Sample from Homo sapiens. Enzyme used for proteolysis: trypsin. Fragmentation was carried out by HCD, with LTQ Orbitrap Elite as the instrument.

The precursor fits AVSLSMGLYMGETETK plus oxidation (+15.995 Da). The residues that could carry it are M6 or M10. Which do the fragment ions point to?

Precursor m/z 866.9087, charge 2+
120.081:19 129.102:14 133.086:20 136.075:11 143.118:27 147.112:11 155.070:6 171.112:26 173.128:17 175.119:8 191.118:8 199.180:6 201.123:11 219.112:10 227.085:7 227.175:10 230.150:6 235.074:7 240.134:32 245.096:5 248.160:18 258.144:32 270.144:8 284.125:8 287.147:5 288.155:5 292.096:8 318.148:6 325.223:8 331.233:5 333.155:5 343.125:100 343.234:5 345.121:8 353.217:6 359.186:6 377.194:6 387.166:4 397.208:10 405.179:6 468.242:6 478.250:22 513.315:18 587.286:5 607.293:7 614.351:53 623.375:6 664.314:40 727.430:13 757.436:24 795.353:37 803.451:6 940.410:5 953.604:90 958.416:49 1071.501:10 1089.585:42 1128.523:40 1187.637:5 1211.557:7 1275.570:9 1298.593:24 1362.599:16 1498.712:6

The assignment to M6 agrees with y7 at 795.353, y8 at 958.416 and y10 at 1128.523, while the assignment to M10 does not. M6 is the site: AVSLSM(ox)GLYMGETETK.

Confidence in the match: 0.99
Matched peaks:
y1-18 129.102
Imm-Y 136.075
a2 143.118
y1 147.112
b2 171.112
a3 230.150
b3-18 240.134
y2 248.160
b3 258.144
int. SLS-18 270.144
int. SLS 288.155
int. SM(ox)G 292.096
int. M(ox)GL 318.148
b4-18 353.217
int. LSM(ox)G 405.179
y4 478.250
b6-18 587.286
y5 607.293
y6 664.314
y7 795.353
y8-18 940.410
y8 958.416
y9 1071.501
y10 1128.523
y11-64 1211.557
y12-64 1298.593
y12 1362.599
y14-64 1498.712